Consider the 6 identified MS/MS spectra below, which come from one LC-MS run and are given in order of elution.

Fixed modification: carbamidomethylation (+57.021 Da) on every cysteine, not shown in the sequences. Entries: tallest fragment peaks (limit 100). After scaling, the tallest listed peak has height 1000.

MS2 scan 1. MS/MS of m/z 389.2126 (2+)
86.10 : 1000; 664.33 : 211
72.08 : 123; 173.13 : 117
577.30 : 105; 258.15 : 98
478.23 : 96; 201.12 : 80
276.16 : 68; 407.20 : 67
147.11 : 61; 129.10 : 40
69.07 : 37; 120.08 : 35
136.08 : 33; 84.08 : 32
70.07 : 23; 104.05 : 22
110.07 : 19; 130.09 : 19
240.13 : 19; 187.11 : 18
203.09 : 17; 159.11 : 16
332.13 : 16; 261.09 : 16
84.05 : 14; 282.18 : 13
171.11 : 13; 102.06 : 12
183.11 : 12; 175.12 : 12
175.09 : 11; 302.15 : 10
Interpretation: ISVAMEK - very strong, 99%
Mods: none
Precursor error: +0.5 ppm
Precursor neutral mass: 776.411 Da
Order taken from the database: none
What each peak is: 72.08 -> Imm-V, 84.05 -> Imm-E-18, 84.08 -> Imm-K-17, 86.10 -> Imm-L/I, 102.06 -> Imm-E, 104.05 -> Imm-M, 129.10 -> y1-18, 130.09 -> y1-17, 147.11 -> y1, 159.11 -> internal SV-28, 171.11 -> internal VA, 173.13 -> a2, 175.09 -> internal AM-28, 183.11 -> b2-18, 187.11 -> internal SV, 201.12 -> b2, 203.09 -> internal AM, 258.15 -> y2-18, 261.09 -> internal ME, 276.16 -> y2, 282.18 -> b3-18, 302.15 -> internal VAM, 332.13 -> internal AME, 407.20 -> y3, 478.23 -> y4, 577.30 -> y5, 664.33 -> y6

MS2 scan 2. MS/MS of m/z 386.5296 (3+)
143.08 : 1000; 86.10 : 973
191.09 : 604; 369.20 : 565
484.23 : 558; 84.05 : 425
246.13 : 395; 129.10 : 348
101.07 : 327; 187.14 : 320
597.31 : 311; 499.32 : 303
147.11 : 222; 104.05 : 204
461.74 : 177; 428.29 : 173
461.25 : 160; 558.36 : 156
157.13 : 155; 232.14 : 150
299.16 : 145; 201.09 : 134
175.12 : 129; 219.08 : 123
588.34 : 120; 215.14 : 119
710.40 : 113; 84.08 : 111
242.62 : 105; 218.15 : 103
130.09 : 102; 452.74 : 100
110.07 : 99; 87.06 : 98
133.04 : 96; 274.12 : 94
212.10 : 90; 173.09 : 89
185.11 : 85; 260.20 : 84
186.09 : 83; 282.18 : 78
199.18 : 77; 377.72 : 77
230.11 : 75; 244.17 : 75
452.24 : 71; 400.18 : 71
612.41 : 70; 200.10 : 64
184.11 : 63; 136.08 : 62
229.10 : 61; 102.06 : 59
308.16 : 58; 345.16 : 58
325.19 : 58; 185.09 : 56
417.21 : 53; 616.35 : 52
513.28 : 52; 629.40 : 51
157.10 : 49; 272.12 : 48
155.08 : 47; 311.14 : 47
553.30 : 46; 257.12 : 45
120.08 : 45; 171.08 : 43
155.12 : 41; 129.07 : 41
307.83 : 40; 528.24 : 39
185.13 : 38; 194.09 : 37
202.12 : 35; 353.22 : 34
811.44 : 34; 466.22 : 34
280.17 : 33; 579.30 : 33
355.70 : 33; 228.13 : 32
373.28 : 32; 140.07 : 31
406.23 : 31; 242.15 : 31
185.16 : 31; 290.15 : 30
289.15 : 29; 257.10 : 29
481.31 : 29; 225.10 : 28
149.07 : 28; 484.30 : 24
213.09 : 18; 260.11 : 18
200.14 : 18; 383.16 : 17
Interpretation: LNPQVDMGQR - strong, 90%
Mods: none
Precursor error: +0.9 ppm
Precursor neutral mass: 1156.567 Da
Order taken from the database: L1-N2, Q4-D6, M7-Q9
What each peak is: 84.05 -> Imm-Q-17, 86.10 -> Imm-L/I, 87.06 -> Imm-N, 101.07 -> Imm-Q, 104.05 -> Imm-M, 175.12 -> y1, 200.14 -> a2, 228.13 -> b2, 246.13 -> y4^2, 308.16 -> b3-17, 325.19 -> b3, 417.21 -> y7^2, 579.30 -> prec^2

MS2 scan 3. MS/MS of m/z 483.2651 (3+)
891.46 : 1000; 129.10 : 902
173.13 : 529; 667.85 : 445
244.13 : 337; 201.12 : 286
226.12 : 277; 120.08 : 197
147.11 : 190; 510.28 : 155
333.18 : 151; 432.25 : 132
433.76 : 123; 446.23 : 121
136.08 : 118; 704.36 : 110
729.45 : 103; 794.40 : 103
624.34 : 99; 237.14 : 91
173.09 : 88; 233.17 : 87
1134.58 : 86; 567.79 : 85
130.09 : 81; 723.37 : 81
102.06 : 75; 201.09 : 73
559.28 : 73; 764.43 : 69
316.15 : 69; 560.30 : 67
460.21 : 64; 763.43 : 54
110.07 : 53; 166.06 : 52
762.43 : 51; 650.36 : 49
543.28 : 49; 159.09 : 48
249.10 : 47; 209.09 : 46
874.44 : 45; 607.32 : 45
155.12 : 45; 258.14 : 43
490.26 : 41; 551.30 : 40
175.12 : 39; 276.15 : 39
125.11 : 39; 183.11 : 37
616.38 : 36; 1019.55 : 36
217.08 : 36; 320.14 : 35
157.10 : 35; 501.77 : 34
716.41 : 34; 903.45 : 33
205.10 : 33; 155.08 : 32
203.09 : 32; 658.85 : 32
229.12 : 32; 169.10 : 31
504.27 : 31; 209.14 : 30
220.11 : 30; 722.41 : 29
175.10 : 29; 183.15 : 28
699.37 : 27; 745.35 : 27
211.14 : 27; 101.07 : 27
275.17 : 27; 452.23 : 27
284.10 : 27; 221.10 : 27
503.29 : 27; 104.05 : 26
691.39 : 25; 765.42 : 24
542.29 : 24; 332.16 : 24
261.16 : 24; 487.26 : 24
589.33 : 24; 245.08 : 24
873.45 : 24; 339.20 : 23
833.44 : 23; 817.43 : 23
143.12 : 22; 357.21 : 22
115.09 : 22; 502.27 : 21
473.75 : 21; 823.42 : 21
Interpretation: LSLDKPAYQVGEK - very strong, 99%
Mods: none
Precursor error: +1.1 ppm
Precursor neutral mass: 1446.773 Da
Order taken from the database: none
What each peak is: 101.07 -> Imm-Q, 102.06 -> Imm-E, 129.10 -> y1-18, 130.09 -> y1-17, 136.08 -> Imm-Y, 147.11 -> y1, 157.10 -> internal VG, 169.10 -> internal PA, 173.13 -> a2, 183.11 -> b2-18, 201.12 -> b2, 229.12 -> internal LD, 244.13 -> internal DK, 258.14 -> y2-18, 276.15 -> y2, 316.15 -> y3-17, 332.16 -> internal PAY, 333.18 -> y3, 357.21 -> internal LDK, 432.25 -> y4, 446.23 -> y8^2, 460.21 -> internal PAYQ, 501.77 -> y9-17^2, 502.27 -> y9-17^2 isotope, 510.28 -> y9^2, 542.29 -> y5-18, 543.28 -> y5-17, 559.28 -> y10-17^2, 560.30 -> y5, 567.79 -> y10^2, 624.34 -> y11^2, 658.85 -> y12-18^2, 667.85 -> y12^2, 723.37 -> y6, 794.40 -> y7, 873.45 -> y8-18, 891.46 -> y8, 1019.55 -> y9, 1134.58 -> y10

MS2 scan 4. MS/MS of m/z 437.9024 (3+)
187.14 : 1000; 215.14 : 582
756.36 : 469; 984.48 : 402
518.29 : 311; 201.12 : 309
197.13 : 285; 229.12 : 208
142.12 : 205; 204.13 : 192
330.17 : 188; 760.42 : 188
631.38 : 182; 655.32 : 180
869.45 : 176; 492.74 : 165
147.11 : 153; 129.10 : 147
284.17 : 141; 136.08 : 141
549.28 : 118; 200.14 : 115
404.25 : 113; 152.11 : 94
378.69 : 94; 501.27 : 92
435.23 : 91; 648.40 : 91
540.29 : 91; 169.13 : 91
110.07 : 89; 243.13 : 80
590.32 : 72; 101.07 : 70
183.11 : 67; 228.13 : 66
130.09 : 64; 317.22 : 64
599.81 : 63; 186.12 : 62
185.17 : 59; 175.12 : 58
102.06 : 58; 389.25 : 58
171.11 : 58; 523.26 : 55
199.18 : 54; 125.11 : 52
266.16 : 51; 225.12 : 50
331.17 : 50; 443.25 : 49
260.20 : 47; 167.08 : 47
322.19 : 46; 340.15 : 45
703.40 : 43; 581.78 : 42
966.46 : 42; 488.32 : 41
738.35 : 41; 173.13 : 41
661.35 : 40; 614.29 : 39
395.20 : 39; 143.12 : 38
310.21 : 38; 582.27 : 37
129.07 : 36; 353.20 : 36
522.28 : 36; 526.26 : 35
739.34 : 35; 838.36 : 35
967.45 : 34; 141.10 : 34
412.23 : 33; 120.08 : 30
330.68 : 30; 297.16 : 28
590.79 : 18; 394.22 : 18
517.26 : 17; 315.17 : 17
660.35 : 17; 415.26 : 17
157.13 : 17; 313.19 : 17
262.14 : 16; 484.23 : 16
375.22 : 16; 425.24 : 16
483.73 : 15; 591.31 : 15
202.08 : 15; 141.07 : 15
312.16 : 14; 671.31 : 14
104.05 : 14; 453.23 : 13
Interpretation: LTIDITDQQHK - very strong, 99%
Mods: none
Precursor error: +1.8 ppm
Precursor neutral mass: 1310.685 Da
Order taken from the database: none
What each peak is: 101.07 -> Imm-Q, 110.07 -> Imm-H, 129.10 -> y1-18, 130.09 -> y1-17, 147.11 -> y1, 187.14 -> a2, 197.13 -> b2-18, 201.12 -> internal ID-28, 215.14 -> b2, 229.12 -> internal ID, 266.16 -> y2-18, 284.17 -> y2, 310.21 -> b3-18, 312.16 -> internal TID-18, 330.17 -> internal TID, 331.17 -> internal TID isotope, 378.69 -> y6^2, 394.22 -> y3-18, 395.20 -> y3-17, 412.23 -> y3, 415.26 -> a4, 425.24 -> b4-18, 435.23 -> y7^2, 443.25 -> b4, 483.73 -> y8-18^2, 484.23 -> y8-17^2, 492.74 -> y8^2, 522.28 -> y4-18, 523.26 -> y4-17, 540.29 -> y4, 549.28 -> y9^2, 599.81 -> y10^2, 655.32 -> y5, 738.35 -> y6-18, 739.34 -> y6-17, 756.36 -> y6, 869.45 -> y7, 966.46 -> y8-18, 967.45 -> y8-17, 984.48 -> y8

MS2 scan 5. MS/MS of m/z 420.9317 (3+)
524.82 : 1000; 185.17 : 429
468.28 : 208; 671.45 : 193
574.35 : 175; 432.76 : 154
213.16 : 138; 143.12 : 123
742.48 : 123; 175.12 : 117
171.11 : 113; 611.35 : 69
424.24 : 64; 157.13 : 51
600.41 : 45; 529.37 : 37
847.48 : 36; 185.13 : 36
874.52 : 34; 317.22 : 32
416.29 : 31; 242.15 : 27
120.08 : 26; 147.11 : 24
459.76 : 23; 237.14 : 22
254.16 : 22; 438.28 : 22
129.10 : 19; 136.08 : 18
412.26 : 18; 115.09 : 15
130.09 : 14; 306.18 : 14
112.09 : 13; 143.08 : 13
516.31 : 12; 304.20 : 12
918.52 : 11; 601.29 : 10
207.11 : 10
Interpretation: LVIAPRPPIER - very strong, 99%
Mods: none
Precursor error: +1.5 ppm
Precursor neutral mass: 1259.773 Da
Order taken from the database: P5-R6, P7-E10
What each peak is: 112.09 -> Imm-R-17, 157.13 -> internal IA-28, 175.12 -> y1, 185.13 -> internal IA, 185.17 -> a2, 213.16 -> b2, 254.16 -> internal PR, 306.18 -> y5^2, 424.24 -> y7-17^2, 432.76 -> y7^2, 438.28 -> internal IAPR, 459.76 -> y8-17^2, 468.28 -> y8^2, 516.31 -> y9-17^2, 524.82 -> y9^2, 574.35 -> y10^2, 611.35 -> y5, 847.48 -> y7-17, 918.52 -> y8-17
Further peaks fit a co-eluting peptide: VAAAIVGLK (2+, m/z 421.28): 147.11 -> y1, 171.11 -> b2, 242.15 -> b3, 317.22 -> y3, 416.29 -> y4, 529.37 -> y5, 600.41 -> y6, 671.45 -> y7, 742.48 -> y8

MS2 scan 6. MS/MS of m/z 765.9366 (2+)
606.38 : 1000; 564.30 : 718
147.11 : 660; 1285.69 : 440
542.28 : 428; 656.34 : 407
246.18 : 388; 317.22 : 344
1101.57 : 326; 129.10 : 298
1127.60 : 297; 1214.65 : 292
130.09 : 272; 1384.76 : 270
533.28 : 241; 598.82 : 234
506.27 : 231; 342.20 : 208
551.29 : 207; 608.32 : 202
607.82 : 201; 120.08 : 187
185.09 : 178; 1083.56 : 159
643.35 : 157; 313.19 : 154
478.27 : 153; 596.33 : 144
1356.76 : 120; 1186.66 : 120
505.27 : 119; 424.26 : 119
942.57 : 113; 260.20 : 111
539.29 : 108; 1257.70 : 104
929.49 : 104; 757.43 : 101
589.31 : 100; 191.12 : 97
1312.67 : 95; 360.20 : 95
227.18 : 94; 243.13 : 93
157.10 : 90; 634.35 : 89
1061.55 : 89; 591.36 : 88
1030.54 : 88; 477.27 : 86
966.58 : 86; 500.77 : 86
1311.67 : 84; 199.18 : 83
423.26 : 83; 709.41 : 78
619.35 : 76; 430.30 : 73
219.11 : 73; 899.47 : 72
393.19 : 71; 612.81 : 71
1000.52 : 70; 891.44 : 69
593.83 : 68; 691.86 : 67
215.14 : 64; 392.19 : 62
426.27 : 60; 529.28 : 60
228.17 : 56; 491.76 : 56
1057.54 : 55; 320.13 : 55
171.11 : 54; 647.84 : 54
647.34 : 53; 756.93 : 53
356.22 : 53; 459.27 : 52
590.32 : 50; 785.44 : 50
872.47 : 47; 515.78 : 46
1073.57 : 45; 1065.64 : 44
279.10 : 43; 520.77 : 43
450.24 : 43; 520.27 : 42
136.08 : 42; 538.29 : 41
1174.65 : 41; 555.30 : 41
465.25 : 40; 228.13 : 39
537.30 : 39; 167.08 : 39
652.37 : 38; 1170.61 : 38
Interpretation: FGDIRPVNTTIAVK - very strong, 99%
Mods: none
Precursor error: +1.4 ppm
Precursor neutral mass: 1529.859 Da
Order taken from the database: F1-D3, I4-R5, V7-N8
What each peak is: 120.08 -> Imm-F, 129.10 -> y1-18, 130.09 -> y1-17, 147.11 -> y1, 171.11 -> internal AV, 215.14 -> internal TI, 228.17 -> y2-18, 246.18 -> y2, 317.22 -> y3, 320.13 -> b3, 423.26 -> y8^2, 430.30 -> y4, 450.24 -> b8^2, 491.76 -> b9-18^2, 500.77 -> b9^2, 542.28 -> b10-18^2, 551.29 -> b10^2, 589.31 -> b5, 590.32 -> b5 isotope, 598.82 -> b11-18^2, 606.38 -> y11^2, 634.35 -> b12-18^2, 643.35 -> b12^2, 756.93 -> prec-18^2, 757.43 -> prec-17^2, 899.47 -> b8, 942.57 -> y9, 1000.52 -> b9, 1073.57 -> a10, 1083.56 -> b10-18, 1101.57 -> b10, 1186.66 -> a11, 1214.65 -> b11, 1257.70 -> a12, 1285.69 -> b12, 1356.76 -> a13, 1384.76 -> b13

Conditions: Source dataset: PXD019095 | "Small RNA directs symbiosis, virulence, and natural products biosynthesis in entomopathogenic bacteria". Source organism: Photorhabdus laumondii. Cell pellets lysed in deoxycholate buffer, reduced with TCEP, alkylated with chloroacetamide, trypsin digested, desalted on C18 spin columns; nanoLC C18 30 min gradient on Q Exactive Plus, label-free quantification. The digestion used trypsin.